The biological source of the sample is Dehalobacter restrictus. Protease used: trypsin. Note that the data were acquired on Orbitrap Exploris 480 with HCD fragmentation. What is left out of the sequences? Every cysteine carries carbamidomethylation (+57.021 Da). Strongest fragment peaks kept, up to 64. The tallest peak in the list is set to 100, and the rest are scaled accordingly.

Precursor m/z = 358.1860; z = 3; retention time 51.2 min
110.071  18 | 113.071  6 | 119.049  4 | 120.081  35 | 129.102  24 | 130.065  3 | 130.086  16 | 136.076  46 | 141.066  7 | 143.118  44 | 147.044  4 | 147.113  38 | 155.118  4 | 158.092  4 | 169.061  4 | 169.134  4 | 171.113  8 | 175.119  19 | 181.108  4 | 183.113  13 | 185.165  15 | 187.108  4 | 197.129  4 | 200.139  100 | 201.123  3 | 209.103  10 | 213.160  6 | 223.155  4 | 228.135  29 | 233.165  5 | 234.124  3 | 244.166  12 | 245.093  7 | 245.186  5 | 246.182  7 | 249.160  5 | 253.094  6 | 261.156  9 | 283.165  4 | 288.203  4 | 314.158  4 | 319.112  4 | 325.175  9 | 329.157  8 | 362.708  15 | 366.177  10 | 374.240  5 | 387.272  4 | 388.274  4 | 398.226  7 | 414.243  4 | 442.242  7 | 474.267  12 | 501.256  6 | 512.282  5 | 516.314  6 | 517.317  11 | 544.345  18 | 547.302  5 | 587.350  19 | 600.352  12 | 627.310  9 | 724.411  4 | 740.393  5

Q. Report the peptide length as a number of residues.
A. A total of 9 residues.

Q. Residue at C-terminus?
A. The residue is lysine (K).

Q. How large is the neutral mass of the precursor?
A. In daltons, 1071.536, from (m/z − 1.00728) × 3.

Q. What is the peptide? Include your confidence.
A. ANFLDHIDK (confidence 0.99)

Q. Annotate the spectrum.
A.
147.113,y1 +K
512.282,y4 +HID
627.310,y5 +D
314.158,y5^2
740.393,y6 +L
501.256,y8^2 +NF
129.102,y1-H2O
130.086,y1-NH3
169.061,b2-NH3
158.092,a2
110.071,imm H
120.081,imm F

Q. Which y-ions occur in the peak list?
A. y1, y4, y5, y6 and y8.

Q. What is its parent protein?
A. Restriction endonuclease subunit R (GQ588_02120, A0A857DGA3), residues 122 to 130.